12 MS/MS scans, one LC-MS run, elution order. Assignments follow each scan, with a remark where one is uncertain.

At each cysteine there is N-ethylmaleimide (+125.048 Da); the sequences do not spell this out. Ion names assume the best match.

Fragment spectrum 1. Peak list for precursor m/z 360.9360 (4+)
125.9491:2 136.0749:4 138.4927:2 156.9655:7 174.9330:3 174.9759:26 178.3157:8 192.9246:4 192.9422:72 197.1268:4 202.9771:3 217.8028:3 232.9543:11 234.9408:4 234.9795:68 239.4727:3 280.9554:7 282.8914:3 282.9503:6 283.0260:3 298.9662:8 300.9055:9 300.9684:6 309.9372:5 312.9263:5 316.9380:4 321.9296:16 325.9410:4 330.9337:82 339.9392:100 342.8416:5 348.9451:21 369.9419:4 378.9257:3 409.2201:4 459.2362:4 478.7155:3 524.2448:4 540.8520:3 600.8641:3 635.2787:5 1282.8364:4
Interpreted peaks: nothing assigned
Candidate peptides: unassigned

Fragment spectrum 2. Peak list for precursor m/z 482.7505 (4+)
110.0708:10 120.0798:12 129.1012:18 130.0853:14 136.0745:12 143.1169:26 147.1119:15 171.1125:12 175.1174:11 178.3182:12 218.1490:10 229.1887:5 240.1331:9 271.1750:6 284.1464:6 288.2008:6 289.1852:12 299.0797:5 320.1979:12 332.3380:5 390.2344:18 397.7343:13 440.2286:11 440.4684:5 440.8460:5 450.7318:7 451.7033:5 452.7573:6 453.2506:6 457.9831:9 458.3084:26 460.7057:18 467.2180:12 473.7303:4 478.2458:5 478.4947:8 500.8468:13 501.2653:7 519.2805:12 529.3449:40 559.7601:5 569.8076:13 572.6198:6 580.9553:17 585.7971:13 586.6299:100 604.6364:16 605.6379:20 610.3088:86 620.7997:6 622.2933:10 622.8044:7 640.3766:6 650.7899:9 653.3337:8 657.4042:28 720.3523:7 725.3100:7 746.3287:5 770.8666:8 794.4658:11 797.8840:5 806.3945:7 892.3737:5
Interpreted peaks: nothing assigned
Candidate peptides: no confident match

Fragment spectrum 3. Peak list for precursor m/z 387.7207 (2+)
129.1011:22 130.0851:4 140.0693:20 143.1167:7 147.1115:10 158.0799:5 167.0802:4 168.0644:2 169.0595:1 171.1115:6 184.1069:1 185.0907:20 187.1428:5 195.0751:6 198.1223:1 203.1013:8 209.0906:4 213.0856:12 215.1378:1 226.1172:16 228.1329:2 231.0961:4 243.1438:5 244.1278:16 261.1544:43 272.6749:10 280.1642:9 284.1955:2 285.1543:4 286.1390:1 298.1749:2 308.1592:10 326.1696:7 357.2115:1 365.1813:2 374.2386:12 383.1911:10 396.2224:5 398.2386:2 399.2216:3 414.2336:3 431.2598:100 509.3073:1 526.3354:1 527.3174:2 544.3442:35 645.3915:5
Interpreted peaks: 147.1115 is y1; 261.1544 is y2; 374.2386 is y3; 431.2598 is y4; 544.3442 is y5; 272.6749 is y5^2+; 645.3915 is y6; 231.0961 is b2; 129.1011 is y1-H2O; 130.0851 is y1-NH3; 243.1438 is y2-H2O; 244.1278 is y2-NH3; 357.2115 is y3-NH3; 414.2336 is y4-NH3; 527.3174 is y5-NH3; 213.0856 is b2-H2O; 326.1696 is b3-H2O; 383.1911 is b4-H2O; 203.1013 is a2; 143.1167 is int(LG-CO); 171.1115 is int(LG); 187.1428 is int(TL-CO); 215.1378 is int(TL); 228.1329 is int(LN); 284.1955 is int(LGL); 285.1543 is int(GLN); 398.2386 is int(LGLN)
Candidate peptides:
1) ETLGLNK	0.98
Error: -1.9 ppm
Explained intensity: 75%
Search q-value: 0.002

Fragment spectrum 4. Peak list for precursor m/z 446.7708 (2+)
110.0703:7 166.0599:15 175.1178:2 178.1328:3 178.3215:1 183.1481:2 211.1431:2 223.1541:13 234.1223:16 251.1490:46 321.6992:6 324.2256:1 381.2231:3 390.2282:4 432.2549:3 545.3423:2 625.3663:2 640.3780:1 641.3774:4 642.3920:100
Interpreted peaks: 175.1178 is y1; 432.2549 is y4; 545.3423 is y5; 642.3920 is y6; 321.6992 is y6^2+; 390.2282 is y7^2+; 251.1490 is b2; 625.3663 is y6-NH3; 381.2231 is y7-H2O^2+; 223.1541 is a2; 183.1481 is int(PI-CO); 211.1431 is int(PI); 324.2256 is int(PIL); 110.0703 is imm H
Candidate peptides:
1) LHPILSGR	0.95
Error: -2.2 ppm
Explained intensity: 83%
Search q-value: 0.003

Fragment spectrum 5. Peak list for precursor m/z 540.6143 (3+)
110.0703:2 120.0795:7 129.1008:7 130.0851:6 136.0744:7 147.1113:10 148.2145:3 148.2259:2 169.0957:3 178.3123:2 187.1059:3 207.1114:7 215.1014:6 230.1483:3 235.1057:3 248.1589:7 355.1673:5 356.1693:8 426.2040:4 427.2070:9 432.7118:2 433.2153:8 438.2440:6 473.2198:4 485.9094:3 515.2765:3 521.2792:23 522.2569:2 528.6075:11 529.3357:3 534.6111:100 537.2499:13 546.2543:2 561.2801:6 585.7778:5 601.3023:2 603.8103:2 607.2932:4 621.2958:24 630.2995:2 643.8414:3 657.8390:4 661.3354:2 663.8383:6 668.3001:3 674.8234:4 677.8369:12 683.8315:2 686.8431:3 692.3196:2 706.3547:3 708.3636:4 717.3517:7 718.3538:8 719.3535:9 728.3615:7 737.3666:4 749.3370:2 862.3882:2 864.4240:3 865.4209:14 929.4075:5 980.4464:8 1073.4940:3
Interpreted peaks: nothing assigned
Candidate peptides: not identified

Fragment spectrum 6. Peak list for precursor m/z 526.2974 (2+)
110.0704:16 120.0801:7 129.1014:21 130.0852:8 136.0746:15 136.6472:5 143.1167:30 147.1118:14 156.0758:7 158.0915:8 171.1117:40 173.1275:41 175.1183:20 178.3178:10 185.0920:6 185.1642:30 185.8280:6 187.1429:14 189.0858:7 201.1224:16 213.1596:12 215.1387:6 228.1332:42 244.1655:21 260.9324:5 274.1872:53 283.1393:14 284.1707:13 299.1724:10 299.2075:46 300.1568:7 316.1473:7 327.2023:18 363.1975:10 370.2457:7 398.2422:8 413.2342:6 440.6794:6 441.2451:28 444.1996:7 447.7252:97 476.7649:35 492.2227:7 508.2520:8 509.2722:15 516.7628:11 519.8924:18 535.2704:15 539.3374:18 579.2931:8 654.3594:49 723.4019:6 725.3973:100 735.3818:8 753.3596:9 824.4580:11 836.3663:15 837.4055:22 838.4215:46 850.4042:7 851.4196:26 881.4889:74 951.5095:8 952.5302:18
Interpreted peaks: nothing assigned
Candidate peptides: unidentified

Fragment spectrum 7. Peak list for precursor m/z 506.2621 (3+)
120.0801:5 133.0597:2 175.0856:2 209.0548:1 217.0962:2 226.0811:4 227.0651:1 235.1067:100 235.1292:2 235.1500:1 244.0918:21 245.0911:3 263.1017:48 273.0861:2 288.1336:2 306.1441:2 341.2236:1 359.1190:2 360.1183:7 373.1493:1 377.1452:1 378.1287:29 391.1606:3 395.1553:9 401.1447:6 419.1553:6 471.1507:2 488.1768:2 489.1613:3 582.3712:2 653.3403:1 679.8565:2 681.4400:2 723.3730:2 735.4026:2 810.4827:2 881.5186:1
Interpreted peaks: nothing assigned
Candidate peptides: not identified

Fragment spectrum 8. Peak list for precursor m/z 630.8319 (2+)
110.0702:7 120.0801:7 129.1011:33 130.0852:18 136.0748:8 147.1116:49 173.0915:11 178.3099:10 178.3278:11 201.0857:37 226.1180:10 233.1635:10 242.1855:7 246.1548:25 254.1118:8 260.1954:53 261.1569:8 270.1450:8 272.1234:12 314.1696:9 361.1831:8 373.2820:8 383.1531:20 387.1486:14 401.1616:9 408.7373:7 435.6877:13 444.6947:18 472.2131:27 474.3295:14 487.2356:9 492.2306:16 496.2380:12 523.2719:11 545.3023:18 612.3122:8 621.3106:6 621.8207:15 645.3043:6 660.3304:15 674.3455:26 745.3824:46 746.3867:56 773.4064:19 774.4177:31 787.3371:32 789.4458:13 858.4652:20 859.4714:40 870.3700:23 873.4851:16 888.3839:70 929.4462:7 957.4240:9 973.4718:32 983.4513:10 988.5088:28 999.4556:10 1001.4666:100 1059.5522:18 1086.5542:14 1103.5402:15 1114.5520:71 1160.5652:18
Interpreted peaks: 147.1116 is y1; 260.1954 is y2; 373.2820 is y3; 474.3295 is y4; 789.4458 is y6; 472.2131 is b4; 787.3371 is b6; 888.3839 is b7; 444.6947 is b7^2+; 1001.4666 is b8; 1114.5520 is b9; 129.1011 is y1-H2O; 130.0852 is y1-NH3; 242.1855 is y2-H2O; 870.3700 is b7-H2O; 435.6877 is b7-H2O^2+; 983.4513 is b8-H2O; 492.2306 is b8-H2O^2+; 973.4718 is a8; 1086.5542 is a9; 621.8207 is parent-H2O^2+
Candidate peptides:
1) AREDWETILK	0.85
2) anything else	0.15
Error: -1.4 ppm
Explained intensity: 48%
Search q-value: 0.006
Likely also present: EAAELAEALDAR, 2+, precursor 629.82. Ions: 201.0857 is b2; 246.1548 is y2; 272.1234 is b3; 361.1831 is y3; 545.3023 is y5; 674.3455 is y6; 745.3824 is y7; 858.4652 is y8

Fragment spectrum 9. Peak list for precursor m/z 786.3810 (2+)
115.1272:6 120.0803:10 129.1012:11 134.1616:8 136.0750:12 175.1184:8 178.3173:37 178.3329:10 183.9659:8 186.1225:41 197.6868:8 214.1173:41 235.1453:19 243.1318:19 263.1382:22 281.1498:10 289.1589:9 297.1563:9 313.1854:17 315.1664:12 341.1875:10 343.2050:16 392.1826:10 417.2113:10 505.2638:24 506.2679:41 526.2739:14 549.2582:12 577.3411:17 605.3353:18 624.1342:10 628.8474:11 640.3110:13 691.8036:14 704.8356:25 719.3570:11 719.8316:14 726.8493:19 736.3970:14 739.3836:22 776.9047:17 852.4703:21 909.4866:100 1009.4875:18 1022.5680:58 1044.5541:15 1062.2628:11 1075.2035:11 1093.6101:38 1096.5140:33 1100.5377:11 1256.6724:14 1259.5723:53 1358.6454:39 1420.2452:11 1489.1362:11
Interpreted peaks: nothing assigned
Candidate peptides: unassigned

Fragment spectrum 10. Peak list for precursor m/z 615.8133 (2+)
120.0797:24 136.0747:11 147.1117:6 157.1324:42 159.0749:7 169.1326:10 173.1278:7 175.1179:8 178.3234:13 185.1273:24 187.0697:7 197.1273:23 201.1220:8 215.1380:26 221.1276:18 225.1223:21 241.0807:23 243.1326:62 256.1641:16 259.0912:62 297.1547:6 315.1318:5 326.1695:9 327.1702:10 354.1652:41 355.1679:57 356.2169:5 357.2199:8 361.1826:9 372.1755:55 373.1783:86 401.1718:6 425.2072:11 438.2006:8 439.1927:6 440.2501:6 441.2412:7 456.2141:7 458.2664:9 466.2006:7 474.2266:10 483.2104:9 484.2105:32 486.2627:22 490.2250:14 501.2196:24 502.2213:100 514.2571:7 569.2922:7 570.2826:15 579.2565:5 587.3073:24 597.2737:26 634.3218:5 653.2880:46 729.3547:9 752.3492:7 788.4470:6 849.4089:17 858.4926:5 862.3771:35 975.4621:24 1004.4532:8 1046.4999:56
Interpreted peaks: 147.1117 is y1; 634.3218 is y5; 862.3771 is y6; 975.4621 is y7; 1046.4999 is y8; 185.1273 is b2; 256.1641 is b3; 157.1324 is a2
Candidate peptides:
1) ALALCQMVEK	0.80
2) anything else	0.20

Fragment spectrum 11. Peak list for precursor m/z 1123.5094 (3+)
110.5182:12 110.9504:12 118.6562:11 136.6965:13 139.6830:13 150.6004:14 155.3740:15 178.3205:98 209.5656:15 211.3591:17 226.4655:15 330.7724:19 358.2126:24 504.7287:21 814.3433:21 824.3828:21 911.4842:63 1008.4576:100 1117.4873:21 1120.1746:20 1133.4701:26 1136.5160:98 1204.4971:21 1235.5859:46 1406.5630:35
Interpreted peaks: 824.3828 is y8; 1008.4576 is y10; 504.7287 is y10^2+; 1136.5160 is y12; 1235.5859 is y13; 1133.4701 is b11; 1204.4971 is b12; 1406.5630 is b14; 814.3433 is b8-H2O; 1117.4873 is parent-H2O^3+; 358.2126 is int(PFL)
Candidate peptides:
1) STNHFASSSDVASDPASDPFLVGAPSSDGFDGVK	0.60
2) anything else	0.40

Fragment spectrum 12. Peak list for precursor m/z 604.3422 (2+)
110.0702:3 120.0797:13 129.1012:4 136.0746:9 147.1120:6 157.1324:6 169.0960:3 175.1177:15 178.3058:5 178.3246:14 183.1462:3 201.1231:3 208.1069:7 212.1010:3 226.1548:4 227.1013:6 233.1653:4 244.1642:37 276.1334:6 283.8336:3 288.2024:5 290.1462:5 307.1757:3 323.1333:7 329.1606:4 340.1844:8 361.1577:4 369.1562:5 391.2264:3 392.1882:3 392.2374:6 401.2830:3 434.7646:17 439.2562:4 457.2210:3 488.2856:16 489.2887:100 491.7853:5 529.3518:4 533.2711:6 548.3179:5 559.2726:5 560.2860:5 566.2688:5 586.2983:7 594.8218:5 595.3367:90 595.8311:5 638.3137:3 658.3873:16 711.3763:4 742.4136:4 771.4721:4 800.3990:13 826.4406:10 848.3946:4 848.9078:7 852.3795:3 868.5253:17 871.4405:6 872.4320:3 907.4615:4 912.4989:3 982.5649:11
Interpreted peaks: 175.1177 is y1; 288.2024 is y2; 401.2830 is y3; 529.3518 is y4; 658.3873 is y5; 771.4721 is y6; 868.5253 is y7; 434.7646 is y7^2+; 982.5649 is y8; 491.7853 is y8^2+; 208.1069 is b2-H2O; 323.1333 is b3-NH3; 533.2711 is b5-NH3; 595.3367 is parent-H2O^2+; 595.8311 is parent-NH3^2+; 340.1844 is int(PLE)
Candidate peptides:
1) QPNPLEQLLR	0.99
Error: -1.8 ppm
Explained intensity: 37%
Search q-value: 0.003

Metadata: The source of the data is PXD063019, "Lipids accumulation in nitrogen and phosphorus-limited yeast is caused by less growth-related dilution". Species in the dataset: Yarrowia lipolytica and Rhodotorula toruloides. The digest was prepared with trypsin. Fragmentation type: HCD.